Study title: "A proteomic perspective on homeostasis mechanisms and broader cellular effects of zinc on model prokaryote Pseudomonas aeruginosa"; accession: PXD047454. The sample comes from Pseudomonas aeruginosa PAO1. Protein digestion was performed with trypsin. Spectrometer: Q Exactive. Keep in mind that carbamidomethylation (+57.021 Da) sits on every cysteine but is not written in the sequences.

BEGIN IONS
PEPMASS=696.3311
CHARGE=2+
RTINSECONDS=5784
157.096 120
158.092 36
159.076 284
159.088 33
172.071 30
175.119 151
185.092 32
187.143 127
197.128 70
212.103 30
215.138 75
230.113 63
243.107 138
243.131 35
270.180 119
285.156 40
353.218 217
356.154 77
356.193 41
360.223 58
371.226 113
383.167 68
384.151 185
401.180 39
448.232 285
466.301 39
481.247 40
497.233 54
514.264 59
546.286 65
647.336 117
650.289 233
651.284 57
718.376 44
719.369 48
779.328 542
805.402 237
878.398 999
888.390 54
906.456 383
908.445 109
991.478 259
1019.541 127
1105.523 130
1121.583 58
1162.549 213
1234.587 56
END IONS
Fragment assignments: {"y1-NH3": 158.092, "b2": 159.076, "internal GN": 172.071, "y1": 175.119, "b3-H2O": 212.103, "b3": 230.113, "internal AGN": 243.107, "internal GNI": 285.156, "internal AGNI": 356.193, "b5-H2O": 383.167, "b5-NH3": 384.151, "b5": 401.180, "y3": 448.232, "b6-NH3": 497.233, "b6": 514.264, "y5": 650.289, "y6": 779.328, "y7": 878.398, "y8": 991.478, "y9": 1105.523, "y10": 1162.549}
Shortlist: {"SAAGNIVESDSWR": "very strong"}
Chemical formula: C58H90N18O22
Backbone bonds with an ion: 9 of 12
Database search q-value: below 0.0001
Protein: Soluble pyridine nucleotide transhydrogenase (sthA, P57112)
Taxon: Pseudomonas aeruginosa
Precursor neutral mass: 1390.648 Da
Residues the ladder does not order: S1-A2, S9-D10, S11-W12
Likely co-fragmented peptide: GVLTITSATGENVK (2+), giving b2 157.096, b3 270.180, y3 360.223, b4 371.226, y5 546.286, y6 647.336, y7 718.376, y8 805.402, y9 906.456, y10 1019.541